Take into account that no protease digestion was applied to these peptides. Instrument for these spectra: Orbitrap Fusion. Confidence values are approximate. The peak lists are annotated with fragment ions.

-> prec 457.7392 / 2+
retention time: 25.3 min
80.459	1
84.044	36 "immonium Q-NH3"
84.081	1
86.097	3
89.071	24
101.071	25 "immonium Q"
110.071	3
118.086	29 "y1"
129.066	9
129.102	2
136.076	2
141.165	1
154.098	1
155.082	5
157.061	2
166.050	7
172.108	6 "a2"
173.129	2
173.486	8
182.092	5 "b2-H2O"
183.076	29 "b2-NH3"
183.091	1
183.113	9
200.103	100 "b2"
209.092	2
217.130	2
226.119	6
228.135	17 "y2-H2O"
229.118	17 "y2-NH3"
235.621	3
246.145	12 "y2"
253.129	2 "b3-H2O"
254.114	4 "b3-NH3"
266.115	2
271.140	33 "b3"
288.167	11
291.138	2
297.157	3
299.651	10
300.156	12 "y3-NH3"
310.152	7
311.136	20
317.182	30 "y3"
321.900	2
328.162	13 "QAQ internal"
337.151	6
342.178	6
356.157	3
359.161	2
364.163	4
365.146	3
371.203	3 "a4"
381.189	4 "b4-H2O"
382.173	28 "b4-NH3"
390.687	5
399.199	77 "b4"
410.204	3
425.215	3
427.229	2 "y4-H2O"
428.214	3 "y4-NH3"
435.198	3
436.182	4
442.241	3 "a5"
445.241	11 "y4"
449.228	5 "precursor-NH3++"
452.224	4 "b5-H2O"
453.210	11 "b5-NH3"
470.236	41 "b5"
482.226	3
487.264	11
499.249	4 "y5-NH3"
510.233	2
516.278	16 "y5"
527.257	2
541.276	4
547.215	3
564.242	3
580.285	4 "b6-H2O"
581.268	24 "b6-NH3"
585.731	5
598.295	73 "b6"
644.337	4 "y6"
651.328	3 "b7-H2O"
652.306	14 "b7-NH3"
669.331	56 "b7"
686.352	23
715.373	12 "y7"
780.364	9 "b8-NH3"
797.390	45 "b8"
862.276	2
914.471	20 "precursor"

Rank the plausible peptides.
AQAQAQAQV [90%]; or QAAQAQAQV [5%]

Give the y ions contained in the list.
y1, y2, y3, y4, y5, y6 and y7.

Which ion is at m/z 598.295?
It is b6 at m/z 598.295: the first 6 residues (AQAQAQ), charge 1+.

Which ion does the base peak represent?
Ion: b2. m/z: 200.103. Corresponds to the first 2 residues (AQ), charge 1+.

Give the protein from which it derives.
CCR4-NOT transcription complex subunit 1 (CNOT1, A5YKK6), residues 1018 to 1026 (not unique: other genes encoding it, 2).